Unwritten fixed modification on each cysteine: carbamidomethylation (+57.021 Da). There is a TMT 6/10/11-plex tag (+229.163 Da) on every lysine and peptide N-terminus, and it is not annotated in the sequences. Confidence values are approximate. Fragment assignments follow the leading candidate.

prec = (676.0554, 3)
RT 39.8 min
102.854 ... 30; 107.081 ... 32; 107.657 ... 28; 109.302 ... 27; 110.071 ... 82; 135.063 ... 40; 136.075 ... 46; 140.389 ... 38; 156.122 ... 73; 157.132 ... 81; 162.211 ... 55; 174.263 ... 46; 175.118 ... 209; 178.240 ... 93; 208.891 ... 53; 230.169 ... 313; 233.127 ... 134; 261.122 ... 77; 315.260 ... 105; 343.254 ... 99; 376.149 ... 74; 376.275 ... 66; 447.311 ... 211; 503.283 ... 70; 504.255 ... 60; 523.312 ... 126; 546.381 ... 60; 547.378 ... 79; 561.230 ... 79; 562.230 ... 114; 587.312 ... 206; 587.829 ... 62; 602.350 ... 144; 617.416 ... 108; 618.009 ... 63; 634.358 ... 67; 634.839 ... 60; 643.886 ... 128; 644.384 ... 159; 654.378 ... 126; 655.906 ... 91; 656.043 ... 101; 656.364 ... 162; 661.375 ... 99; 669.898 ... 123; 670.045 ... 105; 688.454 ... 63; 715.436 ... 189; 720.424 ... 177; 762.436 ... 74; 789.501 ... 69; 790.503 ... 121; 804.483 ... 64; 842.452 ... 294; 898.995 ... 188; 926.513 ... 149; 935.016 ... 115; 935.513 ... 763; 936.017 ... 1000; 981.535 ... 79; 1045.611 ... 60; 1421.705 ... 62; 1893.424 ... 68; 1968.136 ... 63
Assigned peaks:
- 175.118: y1 +R
- 587.312: y5
- 1045.611: y7 +KT
- 523.312: y7^2+
- 587.829: y8^2+ +E
- 656.364: y9^2+ +H
- 762.436: y11^2+ +VL
- 842.452: y12^2+ +C
- 343.254: b1 +L
- 503.283: b2 +C
- 602.350: b3 +V
- 715.436: b4 +L
- 981.535: b6 +HE
- 669.898: b7^2+ +K
- 720.424: b8^2+ +T
- 926.513: b12^2+
- 315.260: a1
- 670.045: p-H2O^3+
- 110.071: imm(H)
- 230.169: tag ion
Likeliest peptide: LCVLHEKTPVSER
Certainty: 99%
Modified residues: only the fixed ones | Error: -0.2 ppm | Backbone bonds with an ion: 9 of 12 | Species: Felis catus | Observed mass: 2025.144 Da | Order not shown by the fragments: P9-E12

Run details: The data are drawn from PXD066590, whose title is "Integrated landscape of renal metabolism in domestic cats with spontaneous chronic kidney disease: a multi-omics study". Species: Felis catus. Sample details: material: kidney cortex. Proteins were digested with trypsin. Acquisition instrument: Orbitrap Fusion Lumos.